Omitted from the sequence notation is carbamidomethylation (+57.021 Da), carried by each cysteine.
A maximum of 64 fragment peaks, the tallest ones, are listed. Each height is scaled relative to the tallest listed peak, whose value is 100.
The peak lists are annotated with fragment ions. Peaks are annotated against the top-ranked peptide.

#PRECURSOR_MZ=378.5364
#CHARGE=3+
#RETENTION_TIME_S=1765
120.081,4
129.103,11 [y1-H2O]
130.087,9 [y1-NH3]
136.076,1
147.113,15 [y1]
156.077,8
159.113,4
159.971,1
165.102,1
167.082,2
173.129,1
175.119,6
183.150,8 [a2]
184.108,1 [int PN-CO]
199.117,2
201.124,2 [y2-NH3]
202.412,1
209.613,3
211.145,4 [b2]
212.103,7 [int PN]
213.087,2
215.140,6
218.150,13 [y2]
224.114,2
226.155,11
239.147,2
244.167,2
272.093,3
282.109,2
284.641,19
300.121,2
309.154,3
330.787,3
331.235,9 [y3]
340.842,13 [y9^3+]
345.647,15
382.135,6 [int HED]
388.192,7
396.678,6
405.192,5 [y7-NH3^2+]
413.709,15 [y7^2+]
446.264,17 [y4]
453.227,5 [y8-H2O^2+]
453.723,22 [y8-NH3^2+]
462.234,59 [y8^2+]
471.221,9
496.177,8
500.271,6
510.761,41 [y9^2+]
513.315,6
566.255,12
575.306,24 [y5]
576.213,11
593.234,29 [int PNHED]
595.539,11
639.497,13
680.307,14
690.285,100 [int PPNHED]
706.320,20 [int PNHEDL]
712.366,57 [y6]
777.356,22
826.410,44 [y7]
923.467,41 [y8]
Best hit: LPPNHEDLAK
Certainty: 0.99
Modified residues: none
Chemical formula: C50H80N14O16
Theoretical neutral mass: 1132.5877 Da
Error: -0.3 ppm
Share of listed intensity explained: 71%
Protein's organism: Homo sapiens
Measured neutral mass: 1132.587 Da
Order not fixed by the main ion series: none

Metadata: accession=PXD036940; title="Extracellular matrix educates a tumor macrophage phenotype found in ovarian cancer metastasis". The material is from Homo sapiens. Recorded for this sample: clinical group: ovarian cancer metastasis; extract: ECM enrichment, urea solubilization, trypsin digest. Protease: trypsin. Tandem mass spectra were obtained on Q Exactive.